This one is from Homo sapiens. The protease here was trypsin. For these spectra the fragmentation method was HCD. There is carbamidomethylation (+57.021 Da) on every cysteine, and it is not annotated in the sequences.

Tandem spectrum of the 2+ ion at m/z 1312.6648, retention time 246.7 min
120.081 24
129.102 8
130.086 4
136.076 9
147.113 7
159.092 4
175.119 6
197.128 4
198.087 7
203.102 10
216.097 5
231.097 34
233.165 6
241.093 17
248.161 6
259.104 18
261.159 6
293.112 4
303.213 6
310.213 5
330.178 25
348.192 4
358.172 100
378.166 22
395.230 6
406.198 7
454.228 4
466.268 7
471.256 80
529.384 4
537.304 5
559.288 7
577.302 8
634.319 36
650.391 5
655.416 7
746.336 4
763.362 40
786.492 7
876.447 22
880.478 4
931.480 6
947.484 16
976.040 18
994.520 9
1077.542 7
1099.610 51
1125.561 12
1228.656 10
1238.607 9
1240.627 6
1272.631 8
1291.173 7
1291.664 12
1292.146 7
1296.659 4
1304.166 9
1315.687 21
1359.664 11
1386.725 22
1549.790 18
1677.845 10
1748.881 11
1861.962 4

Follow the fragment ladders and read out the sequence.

With a charge of 2+, the precursor at m/z 1312.6648 amounts to 2623.315 Da as a neutral molecule.

The y series goes from the C-terminus, and its starting value is water plus a proton (19.018):
y1 147.113: +128.095 = K
y2 303.213: +156.100 = R
y4 529.384: +226.171 = a mass that would fit L/I + L/I
y(n) 1099.610: +570.226 = a gap, not read here
y(n) 1228.656: +129.046 = E
y(n) 1315.687: +87.031 = S
y(n) 1386.725: +71.038 = A
y(n) 1549.790: +163.065 = Y
y(n) 1677.845: +128.055 = Q
y(n) 1748.881: +71.036 = A
y(n) 1861.962: +113.081 = L/I
From the last y ion to the whole peptide (MH+): 762.36 = a gap, not read here

b-ion ladder, read starting at the N-terminus, from a single proton (1.007):
b2 259.104: +258.097 = a mass that would fit E + E
b3 358.172: +99.068 = V
b4 471.256: +113.084 = L/I
b5 634.319: +163.063 = Y
b6 763.362: +129.043 = E
b7 876.447: +113.085 = L/I
b8 947.484: +71.037 = A
b10 1238.607: +291.123 = possibly Q + Y (order not shown)

Combined: <gap 258.097>VLYELAQYASE<gap 570.226><gap 226.171>RK. These steps give only the mass of each gap. Each L may be isoleucine.

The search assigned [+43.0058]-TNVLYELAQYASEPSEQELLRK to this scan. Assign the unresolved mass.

Gap 258.097 -> [+43.0058]-TN (258.096)
Gap 570.226 -> PSEQE (570.229)
Gap 226.171 -> LL (226.168)
Peptide mass: 2623.313 Da (calculated).

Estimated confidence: 0.99
Fragment ions:
129.102 y1-H2O
130.086 y1-NH3
136.076 imm(Y)
147.113 y1
241.093 b2-H2O
259.104 b2
293.112 internal-YE
303.213 y2
330.178 a3
358.172 b3
406.198 internal-LYE
454.228 b4-NH3
471.256 b4
529.384 y4
634.319 b5
746.336 b6-NH3
763.362 b6
876.447 b7
931.480 y16²⁺
947.484 b8
1077.542 y18²⁺
1099.610 y9
1125.561 y19-NH3²⁺
1228.656 y10
1238.607 b10
1240.627 y21²⁺
1315.687 y11
1386.725 y12
1549.790 y13
1677.845 y14
1748.881 y15
1861.962 y16